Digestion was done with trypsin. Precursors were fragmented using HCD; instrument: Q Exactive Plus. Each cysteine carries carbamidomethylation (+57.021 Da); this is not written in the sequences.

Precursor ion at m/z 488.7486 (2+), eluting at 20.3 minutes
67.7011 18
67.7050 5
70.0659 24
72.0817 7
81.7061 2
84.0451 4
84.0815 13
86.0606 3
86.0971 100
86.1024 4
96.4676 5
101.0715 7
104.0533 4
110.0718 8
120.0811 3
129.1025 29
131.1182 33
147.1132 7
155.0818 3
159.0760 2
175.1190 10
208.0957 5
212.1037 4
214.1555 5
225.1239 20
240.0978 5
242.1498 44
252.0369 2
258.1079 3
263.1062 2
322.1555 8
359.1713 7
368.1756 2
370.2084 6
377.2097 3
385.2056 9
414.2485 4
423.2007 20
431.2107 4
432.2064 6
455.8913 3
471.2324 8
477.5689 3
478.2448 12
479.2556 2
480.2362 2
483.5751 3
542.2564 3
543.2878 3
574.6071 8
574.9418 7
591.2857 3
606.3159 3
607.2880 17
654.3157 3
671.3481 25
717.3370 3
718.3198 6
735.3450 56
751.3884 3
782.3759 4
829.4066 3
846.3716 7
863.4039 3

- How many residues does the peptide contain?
  A total of 8 residues.

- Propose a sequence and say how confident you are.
  LQQEGVM(ox)R
Confidence in the match: secure
Alternative assignments: none found

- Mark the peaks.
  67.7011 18 ?
67.7050 5 ?
70.0659 24 ?
72.0817 7 imm. V
81.7061 2 ?
84.0451 4 imm. E-H2O
84.0815 13 ?
86.0606 3 ?
86.0971 100 imm. L/I
86.1024 4 ?
96.4676 5 ?
101.0715 7 imm. Q
104.0533 4 imm. M
110.0718 8 ?
120.0811 3 ?
129.1025 29 ?
131.1182 33 ?
147.1132 7 ?
155.0818 3 ?
159.0760 2 ?
175.1190 10 y1
208.0957 5 ?
212.1037 4 ?
214.1555 5 a2
225.1239 20 b2-NH3
240.0978 5 internal QE-H2O
242.1498 44 b2
252.0369 2 ?
258.1079 3 internal QE
263.1062 2 ?
322.1555 8 y2
359.1713 7 y6-H2O 2+
368.1756 2 y6 2+
370.2084 6 b3
377.2097 3 ?
385.2056 9 ?
414.2485 4 y4-CH4SO
423.2007 20 y7-H2O 2+
431.2107 4 ?
432.2064 6 y7 2+
455.8913 3 ?
471.2324 8 ?
477.5689 3 ?
478.2448 12 y4
479.2556 2 ?
480.2362 2 parent-NH3 2+
483.5751 3 ?
542.2564 3 ?
543.2878 3 y5-CH4SO
574.6071 8 ?
574.9418 7 ?
591.2857 3 ?
606.3159 3 ?
607.2880 17 y5
654.3157 3 ?
671.3481 25 y6-CH4SO
717.3370 3 y6-H2O
718.3198 6 y6-NH3
735.3450 56 y6
751.3884 3 ?
782.3759 4 ?
829.4066 3 ?
846.3716 7 y7-NH3
863.4039 3 y7

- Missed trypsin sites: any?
  No missed cleavages.

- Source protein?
  Pyridoxal-dependent decarboxylase domain-containing protein 1 (WBGene00096395, A0A2A6BCN7, Pristionchus pacificus), residues 693 to 700.

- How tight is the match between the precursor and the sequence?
  Referenced to the computed m/z of 488.7477, the error is +1.9 ppm.